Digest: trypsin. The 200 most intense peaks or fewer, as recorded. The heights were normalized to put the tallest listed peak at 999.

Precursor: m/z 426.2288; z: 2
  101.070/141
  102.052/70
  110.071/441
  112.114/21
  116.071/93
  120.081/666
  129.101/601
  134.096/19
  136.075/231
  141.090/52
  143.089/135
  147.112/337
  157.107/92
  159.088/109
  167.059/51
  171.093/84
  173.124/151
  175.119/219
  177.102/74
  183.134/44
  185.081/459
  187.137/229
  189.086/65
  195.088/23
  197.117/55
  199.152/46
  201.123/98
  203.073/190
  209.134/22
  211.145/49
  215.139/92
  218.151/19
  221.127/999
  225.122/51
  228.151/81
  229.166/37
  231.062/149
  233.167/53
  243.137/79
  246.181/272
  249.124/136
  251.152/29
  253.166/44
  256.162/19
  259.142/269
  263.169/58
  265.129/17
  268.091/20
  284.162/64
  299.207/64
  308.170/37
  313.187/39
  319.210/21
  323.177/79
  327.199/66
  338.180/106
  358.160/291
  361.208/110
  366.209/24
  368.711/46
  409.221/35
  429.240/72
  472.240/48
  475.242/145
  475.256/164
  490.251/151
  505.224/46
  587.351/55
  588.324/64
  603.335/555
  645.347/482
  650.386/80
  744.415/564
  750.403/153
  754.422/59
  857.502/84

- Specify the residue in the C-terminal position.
  Lysine (K).

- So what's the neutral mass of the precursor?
  Result 850.443 Da; calc: (m/z − 1.00728) × 2.

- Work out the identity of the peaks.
  y1+ +K (147.112); y2+ +V (246.181); y3+ +D (361.208); y4+ +E (490.251); y5+ +L (603.335); y6+ +F (750.403); b2+ +TF (249.124); y1-H2O+ (129.101); y4-H2O+ (472.240); a2+ (221.127); internal LED (358.160); imm F (120.081)

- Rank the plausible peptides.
  TFLEDVK
How sure: secure, 99%

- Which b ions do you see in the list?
  b2.

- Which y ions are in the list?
  y1, y2, y3, y4, y5 and y6.

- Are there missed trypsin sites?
  Zero.